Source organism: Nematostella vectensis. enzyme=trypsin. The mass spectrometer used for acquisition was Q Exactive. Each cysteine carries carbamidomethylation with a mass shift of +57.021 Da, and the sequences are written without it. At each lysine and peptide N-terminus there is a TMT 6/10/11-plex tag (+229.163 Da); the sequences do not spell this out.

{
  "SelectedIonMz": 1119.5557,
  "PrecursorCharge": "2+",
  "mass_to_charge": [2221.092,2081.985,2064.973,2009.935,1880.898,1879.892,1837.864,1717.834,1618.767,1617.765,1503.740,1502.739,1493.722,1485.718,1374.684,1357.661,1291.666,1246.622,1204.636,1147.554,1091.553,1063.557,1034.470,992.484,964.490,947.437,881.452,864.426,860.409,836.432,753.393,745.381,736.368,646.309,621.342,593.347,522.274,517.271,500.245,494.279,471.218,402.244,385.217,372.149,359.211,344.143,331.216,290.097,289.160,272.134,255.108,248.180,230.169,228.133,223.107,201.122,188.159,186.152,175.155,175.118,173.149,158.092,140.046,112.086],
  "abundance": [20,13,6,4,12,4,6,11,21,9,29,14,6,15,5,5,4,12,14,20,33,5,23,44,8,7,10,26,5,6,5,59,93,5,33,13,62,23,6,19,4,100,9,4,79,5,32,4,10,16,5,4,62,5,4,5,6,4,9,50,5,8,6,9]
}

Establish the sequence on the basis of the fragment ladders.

Taking the precursor at m/z 1119.5557 with its charge of 2+, we get a neutral mass of 2237.097 Da.

Reading from the C-terminal end, the y series starts at water plus a proton (19.018):
y1 175.118: +156.100 = R
y2 289.160: +114.042 = N
y3 402.244: +113.084 = L/I
y4 517.271: +115.027 = D
y5 646.309: +129.038 = E
y6 745.381: +99.072 = V
y7 860.409: +115.028 = D
y8 947.437: +87.028 = S
y9 1034.470: +87.033 = S
y10 1147.554: +113.084 = L/I
y11 1246.622: +99.068 = V
y12 1374.684: +128.062 = Q
y13 1502.739: +128.055 = Q
y14 1617.765: +115.026 = D
y16 1879.892: +262.127 = a gap consistent with V + Y
MH+ exceeds the last y ion by 358.21, corresponding to E with the terminal +229.16

b ions in order from the N-terminus, measured from a proton (1.007):
b1 359.211: +358.204 = E with the terminal +229.16
b2 522.274: +163.063 = Y
b3 621.342: +99.068 = V
b4 736.368: +115.026 = D
b5 864.426: +128.058 = Q
b6 992.484: +128.058 = Q
b7 1091.553: +99.069 = V
b8 1204.636: +113.083 = L/I
b9 1291.666: +87.030 = S
b11 1493.722: +202.056 = a gap consistent with D + S

The match is EYVDQQVISSDVEDLNR (calculated mass 2237.101 Da). The mass differences alone cannot distinguish L from I.

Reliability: 99%
Peak assignments: {"imm R-17": 112.086, "y(1)-17": 158.092, "y(1)": 175.118, "IS internal": 201.122, "QV internal": 228.133, "tag ion": 230.169, "y(2)-17": 272.134, "y(2)": 289.160, "SSD internal": 290.097, "a(1)": 331.216, "DVE internal": 344.143, "b(1)": 359.211, "DQQ internal": 372.149, "y(3)-17": 385.217, "y(3)": 402.244, "VDQQ internal": 471.218, "a(2)": 494.279, "y(4)-17": 500.245, "y(4)": 517.271, "b(2)": 522.274, "a(3)": 593.347, "b(3)": 621.342, "y(5)": 646.309, "b(4)": 736.368, "y(6)": 745.381, "a(5)": 836.432, "y(7)": 860.409, "b(5)": 864.426, "y(8)": 947.437, "a(6)": 964.490, "b(6)": 992.484, "y(9)": 1034.470, "a(7)": 1063.557, "b(7)": 1091.553, "y(10)": 1147.554, "b(8)": 1204.636, "y(11)": 1246.622, "b(9)": 1291.666, "y(12)-17": 1357.661, "y(12)": 1374.684, "y(13)-17": 1485.718, "b(11)": 1493.722, "y(13)": 1502.739, "y(14)": 1617.765, "y(16)": 1879.892}